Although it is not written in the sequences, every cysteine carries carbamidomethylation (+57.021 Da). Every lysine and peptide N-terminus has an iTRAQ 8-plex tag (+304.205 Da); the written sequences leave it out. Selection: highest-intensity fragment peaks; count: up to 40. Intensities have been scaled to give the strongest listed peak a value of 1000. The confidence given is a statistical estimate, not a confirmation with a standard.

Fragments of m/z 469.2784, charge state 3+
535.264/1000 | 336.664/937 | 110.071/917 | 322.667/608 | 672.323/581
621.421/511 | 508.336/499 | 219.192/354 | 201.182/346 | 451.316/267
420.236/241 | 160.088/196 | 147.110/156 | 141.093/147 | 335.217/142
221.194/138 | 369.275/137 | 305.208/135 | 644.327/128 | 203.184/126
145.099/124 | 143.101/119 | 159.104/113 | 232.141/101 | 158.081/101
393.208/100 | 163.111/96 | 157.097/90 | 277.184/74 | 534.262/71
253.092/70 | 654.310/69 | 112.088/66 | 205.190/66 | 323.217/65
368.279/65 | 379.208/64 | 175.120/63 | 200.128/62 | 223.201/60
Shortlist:
* DN(+0.98)HILGK - 75%
* DN(+0.98)HLLGK - 25%
Leucine and isoleucine cannot be told apart here.
Fragment ions (first sequence):
imm. H: 110.071
internal N(+0.98)H: 253.092
b3++: 336.664
b4++: 393.208
b1: 420.236
y1: 451.316
y2: 508.336
b2: 535.264
y3: 621.421
a3: 644.327
b3-H2O: 654.310
b3: 672.323

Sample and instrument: Derived from Penaeus vannamei. Conditions of this sample: material: hepatopancreas; treatment: white spot syndrome virus infection; time: 12 h post infection. The proteins had been digested by trypsin. Instrument of acquisition: Q Exactive HF.